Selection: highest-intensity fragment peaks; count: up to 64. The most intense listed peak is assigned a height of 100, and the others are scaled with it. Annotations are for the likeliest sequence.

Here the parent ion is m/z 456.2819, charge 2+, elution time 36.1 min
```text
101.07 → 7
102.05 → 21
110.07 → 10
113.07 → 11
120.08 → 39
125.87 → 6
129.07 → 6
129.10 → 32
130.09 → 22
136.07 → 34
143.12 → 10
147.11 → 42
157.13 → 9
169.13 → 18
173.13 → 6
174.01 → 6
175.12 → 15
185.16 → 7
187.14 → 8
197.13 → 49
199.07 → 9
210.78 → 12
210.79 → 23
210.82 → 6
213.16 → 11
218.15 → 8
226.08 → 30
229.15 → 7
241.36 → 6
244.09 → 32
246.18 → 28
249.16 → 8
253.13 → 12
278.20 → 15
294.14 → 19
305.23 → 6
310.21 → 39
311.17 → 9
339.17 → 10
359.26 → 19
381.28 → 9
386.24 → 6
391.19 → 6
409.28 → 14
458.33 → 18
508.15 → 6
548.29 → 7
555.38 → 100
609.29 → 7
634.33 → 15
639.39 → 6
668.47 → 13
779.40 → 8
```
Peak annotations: 102.05 (a1), 129.10 (y1-H2O), 130.09 (y1-NH3), 147.11 (y1), 169.13 (PV-CO internal), 185.16 (VI-CO internal), 197.13 (PV internal), 213.16 (VI internal), 226.08 (b2-H2O), 229.15 (y2-NH3), 244.09 (b2), 246.18 (y2), 278.20 (y5(2+)), 310.21 (LPV internal), 339.17 (b3-H2O), 359.26 (y3), 409.28 (PVIV internal), 458.33 (y4), 555.38 (y5), 668.47 (y6)
Hits:
  ENLPVIVK | 99%
Molecular formula: C42H74N10O12
Theoretical neutral mass: 910.5488 Da
Precursor mass error: +0.5 ppm
Matched intensity: 60%
Bonds covered: 6 of 7
Neutral mass: 910.549 Da

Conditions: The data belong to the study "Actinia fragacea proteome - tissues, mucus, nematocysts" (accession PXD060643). Species sampled: Actinia fragacea. Sample conditions: extract: SDT buffer protein extract, trypsin digest. enzyme=trypsin. For these measurements the instrument was Q Exactive HF.